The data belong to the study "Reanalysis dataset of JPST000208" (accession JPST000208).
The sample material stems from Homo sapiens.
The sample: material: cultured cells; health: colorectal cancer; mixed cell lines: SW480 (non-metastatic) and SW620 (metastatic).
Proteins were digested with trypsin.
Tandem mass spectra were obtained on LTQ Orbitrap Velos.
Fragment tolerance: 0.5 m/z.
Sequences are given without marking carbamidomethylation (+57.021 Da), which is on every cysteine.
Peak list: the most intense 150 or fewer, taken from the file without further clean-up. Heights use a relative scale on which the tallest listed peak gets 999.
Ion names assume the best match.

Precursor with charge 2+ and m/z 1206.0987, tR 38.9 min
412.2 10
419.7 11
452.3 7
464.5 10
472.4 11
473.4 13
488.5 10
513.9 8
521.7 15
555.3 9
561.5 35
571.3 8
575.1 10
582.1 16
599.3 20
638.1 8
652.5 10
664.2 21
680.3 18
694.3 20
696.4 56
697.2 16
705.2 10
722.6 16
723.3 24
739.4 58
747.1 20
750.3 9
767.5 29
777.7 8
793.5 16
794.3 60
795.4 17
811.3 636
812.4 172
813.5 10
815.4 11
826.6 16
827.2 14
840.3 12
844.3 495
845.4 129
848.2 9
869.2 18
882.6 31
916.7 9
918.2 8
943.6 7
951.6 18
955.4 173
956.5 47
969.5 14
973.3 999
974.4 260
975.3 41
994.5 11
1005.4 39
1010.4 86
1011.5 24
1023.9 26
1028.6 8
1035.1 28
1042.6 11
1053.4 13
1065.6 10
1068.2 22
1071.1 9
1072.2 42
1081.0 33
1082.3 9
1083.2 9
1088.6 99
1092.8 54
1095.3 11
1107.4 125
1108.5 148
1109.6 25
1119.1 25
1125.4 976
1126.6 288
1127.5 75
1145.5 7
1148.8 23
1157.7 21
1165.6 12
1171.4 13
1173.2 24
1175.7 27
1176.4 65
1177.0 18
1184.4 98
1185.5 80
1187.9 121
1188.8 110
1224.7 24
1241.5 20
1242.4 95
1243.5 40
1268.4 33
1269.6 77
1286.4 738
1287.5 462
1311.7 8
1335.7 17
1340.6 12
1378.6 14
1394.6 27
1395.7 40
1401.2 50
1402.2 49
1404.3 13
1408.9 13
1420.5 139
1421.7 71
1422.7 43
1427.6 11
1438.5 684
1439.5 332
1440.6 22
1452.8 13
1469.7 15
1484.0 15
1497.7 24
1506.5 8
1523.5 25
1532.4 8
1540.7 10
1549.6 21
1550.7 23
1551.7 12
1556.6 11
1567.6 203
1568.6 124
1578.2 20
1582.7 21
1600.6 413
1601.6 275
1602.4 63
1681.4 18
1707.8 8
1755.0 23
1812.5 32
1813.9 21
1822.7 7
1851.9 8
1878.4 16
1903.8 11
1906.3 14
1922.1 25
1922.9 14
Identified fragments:
696.4: b7+
697.2: b7+ isotope
747.1: y6+
794.3: b8-NH3+
795.4: b8-NH3+ isotope
811.3: b8+
812.4: b8+ isotope
844.3: y7+
845.4: y7+ isotope
955.4: y8-H2O+
956.5: y8-H2O+ isotope
973.3: y8+
974.4: y8+ isotope
1010.4: b10+
1011.5: b10+ isotope
1107.4: b11-H2O+
1108.5: b11-NH3+
1109.6: b11-NH3+ isotope
1125.4: b11+
1126.6: b11+ isotope
1286.4: y11+
1287.5: y11+ isotope
1420.5: b14-H2O+
1421.7: b14-H2O+ isotope
1438.5: b14+
1439.5: b14+ isotope
1549.6: b15-H2O+
1550.7: b15-NH3+
1551.7: b15-NH3+ isotope
1567.6: b15+
1568.6: b15+ isotope
1582.7: y14-H2O+
1600.6: y14+
1601.6: y14+ isotope
Candidates, best first:
1. RAAATQPDAKDTPDEPWAFPAR	99%
Mods: none
Molecular formula: C106H159N31O34
Theoretical neutral mass: 2410.1666 Da
Precursor error: +6.7 ppm
Intensity explained: 75%
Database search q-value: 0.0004
Neutral mass: 2410.183 Da
Order taken from the database: R1-P7, A9-K10, T12-D14, W17-R22